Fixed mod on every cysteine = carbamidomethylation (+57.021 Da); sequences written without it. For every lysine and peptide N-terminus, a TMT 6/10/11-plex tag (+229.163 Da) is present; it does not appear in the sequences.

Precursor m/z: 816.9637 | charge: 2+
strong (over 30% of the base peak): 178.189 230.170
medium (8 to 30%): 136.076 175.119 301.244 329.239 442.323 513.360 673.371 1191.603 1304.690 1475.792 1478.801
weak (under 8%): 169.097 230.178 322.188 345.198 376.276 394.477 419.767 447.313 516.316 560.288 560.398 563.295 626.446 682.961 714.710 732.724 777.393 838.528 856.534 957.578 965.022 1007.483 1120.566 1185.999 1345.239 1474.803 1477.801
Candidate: VLALTETCLVER
Confidence: almost certain, 99%
Formula: C68[13C]4H126N17[15N]O22S
Error: +0.6 ppm
Matched intensity: 44%
Cleavages seen: 8 of 11
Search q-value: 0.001
Source protein: DnaJ homolog subfamily C member 13 (DNAJC13, O75165)
Taxon: Homo sapiens
Neutral mass: 1631.913 Da
Ions assigned: 175.119 is y_1 | 230.170 is whole tag | 301.244 is a_1 | 329.239 is b_1 | 442.323 is b_2 | 513.360 is b_3 | 516.316 is y_4 | 626.446 is b_4 | 777.393 is y_6 | 838.528 is b_6-H2O | 856.534 is b_6 | 957.578 is b_7 | 1007.483 is y_8 | 1120.566 is y_9 | 1191.603 is y_10 | 1304.690 is y_11

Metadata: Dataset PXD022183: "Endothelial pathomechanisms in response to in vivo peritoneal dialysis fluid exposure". The sample was sourced from Homo sapiens. The sample was digested using trypsin. Acquisition details: instrument Q Exactive, fragmentation HCD.